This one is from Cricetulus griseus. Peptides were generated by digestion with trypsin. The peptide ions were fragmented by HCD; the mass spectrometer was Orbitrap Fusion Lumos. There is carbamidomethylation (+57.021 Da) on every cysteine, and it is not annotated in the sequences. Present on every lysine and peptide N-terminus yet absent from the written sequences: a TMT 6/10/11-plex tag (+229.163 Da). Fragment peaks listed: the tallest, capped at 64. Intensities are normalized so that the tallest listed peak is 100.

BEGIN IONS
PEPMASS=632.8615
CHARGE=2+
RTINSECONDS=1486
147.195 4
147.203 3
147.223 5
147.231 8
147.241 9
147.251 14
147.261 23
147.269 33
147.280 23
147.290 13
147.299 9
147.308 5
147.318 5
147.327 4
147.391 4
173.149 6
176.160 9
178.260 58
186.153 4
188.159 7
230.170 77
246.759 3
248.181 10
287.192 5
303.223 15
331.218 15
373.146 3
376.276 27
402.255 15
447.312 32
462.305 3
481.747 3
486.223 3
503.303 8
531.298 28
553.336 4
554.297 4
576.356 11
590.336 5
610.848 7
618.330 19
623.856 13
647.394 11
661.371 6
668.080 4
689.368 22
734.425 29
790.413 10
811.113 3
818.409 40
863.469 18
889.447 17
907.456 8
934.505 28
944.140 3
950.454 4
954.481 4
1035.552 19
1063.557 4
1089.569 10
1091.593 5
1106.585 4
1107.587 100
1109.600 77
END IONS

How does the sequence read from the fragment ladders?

The precursor sits at m/z 632.8615 with charge 2+, so the neutral mass is 1263.708 Da.

y series | from C-terminus | start H2O + H+ (19.018):
y1 376.276: +357.258 = K(+229.16)
y2 447.312: +71.036 = A
y3 576.356: +129.044 = E
y4 647.394: +71.038 = A
y5 734.425: +87.031 = S
y6 863.469: +129.044 = E
y7 934.505: +71.036 = A
Intact peptide (MH+) less the final y ion: 330.21 = T with the terminal +229.16

Series: b; read from: N-terminus; start: a proton (1.007):
b1 331.218: +330.211 = T with the terminal +229.16
b2 402.255: +71.037 = A
b3 531.298: +129.043 = E
b4 618.330: +87.032 = S
b5 689.368: +71.038 = A
b6 818.409: +129.041 = E
b7 889.447: +71.038 = A
MH+ - H2O - last b ion: 357.26 = K(+229.16)

TAESAEAK is the matched peptide, and its calculated mass is 1263.708 Da.

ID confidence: 99%
Explained peaks: tag ion at 230.170 | b(6) at 818.409 | y(2) at 447.312 | y(5) at 734.425 | y(7) at 934.505 | b(3) at 531.298 | y(1) at 376.276 | b(5) at 689.368 | b(4) at 618.330 | y(6) at 863.469 | b(7) at 889.447 | b(2) at 402.255 | b(1) at 331.218 | a(1) at 303.223 | prec-H2O^2 at 623.856 | y(4) at 647.394 | y(3) at 576.356 | a(6) at 790.413 | a(3) at 503.303 | a(5) at 661.371 | a(4) at 590.336